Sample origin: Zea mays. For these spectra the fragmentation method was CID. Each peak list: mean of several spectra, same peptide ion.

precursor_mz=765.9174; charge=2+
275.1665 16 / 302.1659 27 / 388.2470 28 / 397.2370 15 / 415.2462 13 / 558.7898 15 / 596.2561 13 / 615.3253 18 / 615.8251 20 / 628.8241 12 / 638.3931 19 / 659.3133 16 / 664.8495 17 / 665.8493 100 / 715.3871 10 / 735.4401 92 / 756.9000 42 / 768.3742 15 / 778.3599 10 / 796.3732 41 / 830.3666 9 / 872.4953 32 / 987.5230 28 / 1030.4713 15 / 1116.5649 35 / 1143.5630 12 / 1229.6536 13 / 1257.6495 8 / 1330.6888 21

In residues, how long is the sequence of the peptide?
Number of residues: 14.

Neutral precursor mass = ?
Taking the proton mass 1.00728 off the m/z and then multiplying by 2 gives 1529.820 Da.

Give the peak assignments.
275.17 [y3], 302.17 [b3], 388.25 [y4], 397.24 [b4-H2O], 415.25 [b4], 558.79 [y10++], 615.33 [y11++], 615.83 [y11++ 13C], 628.82 [b11++], 638.39 [y6], 659.31 [b6], 665.85 [y12++], 715.39 [y13++], 735.44 [y7], 756.90 [prec-H2O++], 768.37 [a7], 778.36 [b7-H2O], 796.37 [b7], 872.50 [y8], 987.52 [y9], 1030.47 [b9], 1116.56 [y10], 1143.56 [b10], 1229.65 [y11], 1330.69 [y12]

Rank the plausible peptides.
TVTIEDHPHLLAGK, 99%

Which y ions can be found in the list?
y3, y4, y6, y7, y8, y9, y10, y11, y12 and y13.

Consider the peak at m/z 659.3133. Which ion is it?
The peak at m/z 659.3133 comes from b6, that is, the first 6 residues (TVTIED), charge 1+.

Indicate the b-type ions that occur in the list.
b3, b4, b6, b7, b9, b10 and b11.